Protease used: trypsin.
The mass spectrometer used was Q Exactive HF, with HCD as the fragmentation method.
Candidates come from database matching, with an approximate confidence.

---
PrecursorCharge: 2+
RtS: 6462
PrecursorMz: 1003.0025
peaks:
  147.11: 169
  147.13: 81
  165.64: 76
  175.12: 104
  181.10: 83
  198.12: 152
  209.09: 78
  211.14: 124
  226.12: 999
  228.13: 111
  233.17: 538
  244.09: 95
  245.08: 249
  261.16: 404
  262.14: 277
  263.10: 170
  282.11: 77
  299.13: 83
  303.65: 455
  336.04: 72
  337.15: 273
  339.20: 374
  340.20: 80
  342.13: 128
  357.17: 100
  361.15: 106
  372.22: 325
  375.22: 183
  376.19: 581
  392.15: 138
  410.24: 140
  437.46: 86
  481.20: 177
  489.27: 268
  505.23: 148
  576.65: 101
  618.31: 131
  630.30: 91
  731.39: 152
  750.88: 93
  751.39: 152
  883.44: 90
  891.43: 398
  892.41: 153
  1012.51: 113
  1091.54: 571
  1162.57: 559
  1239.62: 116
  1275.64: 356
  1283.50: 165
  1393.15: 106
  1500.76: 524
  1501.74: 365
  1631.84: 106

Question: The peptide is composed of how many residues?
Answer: Length: 17 residues.

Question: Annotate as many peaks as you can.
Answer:
- 147.11: y1
- 198.12: int. PQ-CO
- 226.12: int. PQ
- 228.13: int. NI
- 233.17: a2
- 244.09: int. EN
- 245.08: int. DE
- 261.16: b2
- 262.14: y2
- 263.10: int. FD
- 339.20: int. PQL
- 342.13: int. DEP
- 357.17: int. LEN
- 361.15: int. SLC[Carbamidomethyl]
- 375.22: y3
- 376.19: b3
- 392.15: int. FDE
- 410.24: int. PQLA
- 489.27: y4
- 505.23: b4
- 618.31: y5
- 731.39: y6
- 750.88: y13++
- 751.39: y13++ isotope
- 891.43: y7
- 1091.54: y9
- 1162.57: y10
- 1500.76: y13

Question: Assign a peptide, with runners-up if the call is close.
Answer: LFDEPQLASLC[Carbamidomethyl]LENIDK
Match confidence: 0.99

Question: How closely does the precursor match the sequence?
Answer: Theoretical m/z = 1003.0010, thus error = +1.5 ppm.

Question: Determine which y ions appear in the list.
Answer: y1, y2, y3, y4, y5, y6, y7, y9, y10 and y13.

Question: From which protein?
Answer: BTB/POZ domain-containing protein 2 (BTBD2, Q9BX70, Homo sapiens), residues 231 to 247.

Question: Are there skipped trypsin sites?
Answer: No, none.